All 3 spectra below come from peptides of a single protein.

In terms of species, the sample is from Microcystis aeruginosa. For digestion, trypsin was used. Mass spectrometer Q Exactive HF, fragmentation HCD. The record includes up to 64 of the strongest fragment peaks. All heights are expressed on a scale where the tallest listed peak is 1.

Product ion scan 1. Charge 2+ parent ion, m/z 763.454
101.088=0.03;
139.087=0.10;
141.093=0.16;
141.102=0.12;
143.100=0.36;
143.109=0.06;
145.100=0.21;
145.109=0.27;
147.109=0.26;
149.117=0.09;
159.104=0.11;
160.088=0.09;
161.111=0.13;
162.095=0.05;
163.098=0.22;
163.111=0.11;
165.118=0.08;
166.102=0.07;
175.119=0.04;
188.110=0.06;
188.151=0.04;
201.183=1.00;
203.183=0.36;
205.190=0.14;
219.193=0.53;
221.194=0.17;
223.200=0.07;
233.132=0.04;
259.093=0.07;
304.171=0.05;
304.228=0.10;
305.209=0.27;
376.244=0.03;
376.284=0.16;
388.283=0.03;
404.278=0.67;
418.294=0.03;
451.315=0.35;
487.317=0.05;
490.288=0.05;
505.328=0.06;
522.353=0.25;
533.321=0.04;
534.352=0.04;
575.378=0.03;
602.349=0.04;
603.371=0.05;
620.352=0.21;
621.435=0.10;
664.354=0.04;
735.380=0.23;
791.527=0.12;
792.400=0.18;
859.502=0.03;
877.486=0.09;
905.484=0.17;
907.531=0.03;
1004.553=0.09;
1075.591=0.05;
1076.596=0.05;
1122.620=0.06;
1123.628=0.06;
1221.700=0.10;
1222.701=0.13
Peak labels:
mz,ion
404.278,b1
451.315,y1
305.209,intact tag
522.353,y2
735.380,b4
620.352,b3
792.400,b5
905.484,b6
376.284,a1
791.527,y5
1004.553,b7
877.486,a6
505.328,b2
1122.620,y8
1123.628,y8 isotope
487.317,b2-H2O
1076.596,b8 isotope
1075.591,b8
Putative peptide: [iTRAQ8plex]-VTDN[Deamidated]GIVAK[iTRAQ8plex]
Conf.: 0.99

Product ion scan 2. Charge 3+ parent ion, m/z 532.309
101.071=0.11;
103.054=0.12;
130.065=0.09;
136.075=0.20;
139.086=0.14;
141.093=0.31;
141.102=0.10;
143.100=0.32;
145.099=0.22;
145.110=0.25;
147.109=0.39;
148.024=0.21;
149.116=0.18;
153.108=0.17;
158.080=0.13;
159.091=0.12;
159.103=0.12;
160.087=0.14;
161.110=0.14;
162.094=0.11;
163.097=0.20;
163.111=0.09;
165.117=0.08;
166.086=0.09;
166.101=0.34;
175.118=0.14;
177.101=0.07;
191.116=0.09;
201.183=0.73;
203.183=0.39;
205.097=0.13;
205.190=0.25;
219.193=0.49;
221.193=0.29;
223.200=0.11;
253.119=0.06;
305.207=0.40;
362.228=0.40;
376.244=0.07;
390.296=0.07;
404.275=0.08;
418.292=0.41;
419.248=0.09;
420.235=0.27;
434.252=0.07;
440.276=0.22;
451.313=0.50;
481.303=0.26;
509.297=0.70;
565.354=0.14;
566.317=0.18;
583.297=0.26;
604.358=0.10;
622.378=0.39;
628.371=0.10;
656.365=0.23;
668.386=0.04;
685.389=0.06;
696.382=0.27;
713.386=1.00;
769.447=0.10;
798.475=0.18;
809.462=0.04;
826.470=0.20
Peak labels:
mz,ion
713.386,b4
509.297,b2
451.313,y1
362.228,b1
622.378,y3
481.303,a2
656.365,b3
826.470,b5
798.475,a5
565.354,y2
769.447,y4
628.371,a3
685.389,a4
Putative peptide: [iTRAQ8plex]-GFFGLFGNK[iTRAQ8plex]
Conf.: 0.99

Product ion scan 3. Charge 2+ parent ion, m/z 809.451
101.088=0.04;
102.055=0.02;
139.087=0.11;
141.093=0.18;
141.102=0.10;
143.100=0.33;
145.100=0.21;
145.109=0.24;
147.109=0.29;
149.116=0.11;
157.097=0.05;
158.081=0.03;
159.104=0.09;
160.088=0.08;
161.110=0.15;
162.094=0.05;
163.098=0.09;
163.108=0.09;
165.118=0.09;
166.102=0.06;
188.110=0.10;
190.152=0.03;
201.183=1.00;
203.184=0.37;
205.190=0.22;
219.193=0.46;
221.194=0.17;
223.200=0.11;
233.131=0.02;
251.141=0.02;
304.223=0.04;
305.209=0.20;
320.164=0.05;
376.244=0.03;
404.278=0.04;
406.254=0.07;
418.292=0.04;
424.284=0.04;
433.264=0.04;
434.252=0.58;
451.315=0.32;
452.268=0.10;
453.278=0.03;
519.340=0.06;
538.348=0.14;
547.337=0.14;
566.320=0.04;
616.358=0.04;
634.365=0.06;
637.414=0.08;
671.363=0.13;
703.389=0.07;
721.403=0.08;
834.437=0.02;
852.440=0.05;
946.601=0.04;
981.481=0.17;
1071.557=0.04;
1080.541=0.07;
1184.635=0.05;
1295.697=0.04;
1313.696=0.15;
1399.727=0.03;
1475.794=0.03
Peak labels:
mz,ion
434.252,b1
451.315,y1
305.209,intact tag
981.481,b6
547.337,b2
538.348,y2
637.414,y3
721.403,b4
406.254,a1
703.389,b4-H2O
1080.541,b7
634.365,b3
519.340,a2
852.440,b5
1184.635,y8
616.358,b3-H2O
1071.557,y7
102.055,E immonium
834.437,b5-H2O
Putative peptide: [iTRAQ8plex]-Q[Deamidated]ISSMEVSK[iTRAQ8plex]
Conf.: 0.99

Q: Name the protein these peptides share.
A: Uncharacterized protein (MAE_37770, B0JPM5).

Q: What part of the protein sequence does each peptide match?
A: GFFGLFGNK (3-11), QISSMEVSK (71-79), VTDNGIVAK (80-88).

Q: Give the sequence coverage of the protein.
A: They account for 27 of the protein's 125 residues (22%).